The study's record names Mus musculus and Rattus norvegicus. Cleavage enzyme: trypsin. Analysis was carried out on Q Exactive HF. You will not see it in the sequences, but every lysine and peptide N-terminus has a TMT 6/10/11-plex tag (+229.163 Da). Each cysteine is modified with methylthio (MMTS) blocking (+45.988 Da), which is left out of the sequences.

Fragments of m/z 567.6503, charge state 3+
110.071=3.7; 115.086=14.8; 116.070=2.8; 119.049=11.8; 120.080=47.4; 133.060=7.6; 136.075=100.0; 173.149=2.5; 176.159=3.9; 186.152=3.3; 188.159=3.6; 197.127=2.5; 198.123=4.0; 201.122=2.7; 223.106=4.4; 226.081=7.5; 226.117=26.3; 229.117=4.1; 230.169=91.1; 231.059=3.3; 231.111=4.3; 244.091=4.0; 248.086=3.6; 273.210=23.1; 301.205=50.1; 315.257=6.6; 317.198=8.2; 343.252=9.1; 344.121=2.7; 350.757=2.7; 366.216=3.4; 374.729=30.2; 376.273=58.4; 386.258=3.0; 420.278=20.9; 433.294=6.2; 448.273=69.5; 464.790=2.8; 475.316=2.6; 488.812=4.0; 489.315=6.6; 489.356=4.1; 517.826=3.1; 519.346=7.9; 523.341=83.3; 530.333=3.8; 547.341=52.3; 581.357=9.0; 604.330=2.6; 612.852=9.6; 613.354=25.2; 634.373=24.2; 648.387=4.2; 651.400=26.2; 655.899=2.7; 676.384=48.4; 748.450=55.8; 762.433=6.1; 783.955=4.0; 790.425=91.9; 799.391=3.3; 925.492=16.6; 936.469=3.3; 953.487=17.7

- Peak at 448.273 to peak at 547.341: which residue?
  The difference is 99.068, which corresponds to valine (V), residue mass 99.068.

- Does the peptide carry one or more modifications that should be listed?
  No modifications to list.

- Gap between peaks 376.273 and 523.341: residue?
  For a gap of 147.068, the match is phenylalanine (F), with residue mass 147.068.

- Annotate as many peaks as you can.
  376.273 = y1 +K, 523.341 = y2 +F, 651.400 = y3 +Q, 748.450 = y4 +P, 374.729 = y4 2+, 301.205 = b1 +A, 448.273 = b2 +F, 547.341 = b3 +V, 676.384 = b4 +E, 790.425 = b5 +N, 953.487 = b6 +Y, 634.373 = y3-NH3, 366.216 = y4-NH3 2+, 936.469 = b6-NH3, 273.210 = a1, 420.278 = a2, 519.346 = a3, 648.387 = a4, 762.433 = a5, 925.492 = a6, 198.123 = int PQ-CO, 201.122 = int VE-CO, 226.081 = int EN-H2O, 226.117 = int PQ, 229.117 = int VE, 244.091 = int EN, 120.080 = F immonium, 136.075 = Y immonium, 230.169 = whole tag

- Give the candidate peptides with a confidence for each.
  AFVENYPQFK - 0.99